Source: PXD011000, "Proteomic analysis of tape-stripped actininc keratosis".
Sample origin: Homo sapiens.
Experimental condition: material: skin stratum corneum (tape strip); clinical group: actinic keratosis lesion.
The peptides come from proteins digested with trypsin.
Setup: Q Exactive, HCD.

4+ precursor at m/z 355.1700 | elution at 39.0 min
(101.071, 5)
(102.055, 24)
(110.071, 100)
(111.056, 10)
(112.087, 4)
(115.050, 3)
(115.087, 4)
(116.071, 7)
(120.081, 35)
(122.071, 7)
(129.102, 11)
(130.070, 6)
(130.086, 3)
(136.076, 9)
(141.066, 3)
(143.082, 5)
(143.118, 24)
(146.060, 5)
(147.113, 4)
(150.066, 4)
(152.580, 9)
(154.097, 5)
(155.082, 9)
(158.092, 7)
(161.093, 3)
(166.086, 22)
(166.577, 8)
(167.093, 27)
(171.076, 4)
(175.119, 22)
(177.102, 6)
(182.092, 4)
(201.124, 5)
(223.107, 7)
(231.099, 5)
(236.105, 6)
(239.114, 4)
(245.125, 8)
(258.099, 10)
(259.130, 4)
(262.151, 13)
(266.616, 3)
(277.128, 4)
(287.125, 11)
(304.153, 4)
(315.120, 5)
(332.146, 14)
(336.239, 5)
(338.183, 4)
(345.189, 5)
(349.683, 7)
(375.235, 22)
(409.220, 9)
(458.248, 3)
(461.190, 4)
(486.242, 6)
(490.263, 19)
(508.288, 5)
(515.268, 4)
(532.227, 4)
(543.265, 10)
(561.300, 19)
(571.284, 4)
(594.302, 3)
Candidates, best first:
#1 [Carbamidomethyl]-HHEASTHADISR, low
#2 HH[Carbamidomethyl]EASTHADISR, very low
#3 H[Carbamidomethyl]HEASTHADISR, very low
Fragment matches for the first candidate:
- y(1), 175.12
- y(2), 262.15
- y(3), 375.24
- y(4), 490.26
- y(5), 561.30
- y(6)++, 349.68
- b(2), 332.15
- b(2)++, 166.58
- b(3), 461.19
- b(3)++, 231.10
- b(4), 532.23
- b(4)++, 266.62
- y(1)-NH3, 158.09
- y(2)-NH3, 245.13
- a(1), 167.09
- a(2), 304.15
- IS internal, 201.12
- TH internal, 239.11
- imm(E), 102.06
- imm(H), 110.07
- imm(R-NH3), 112.09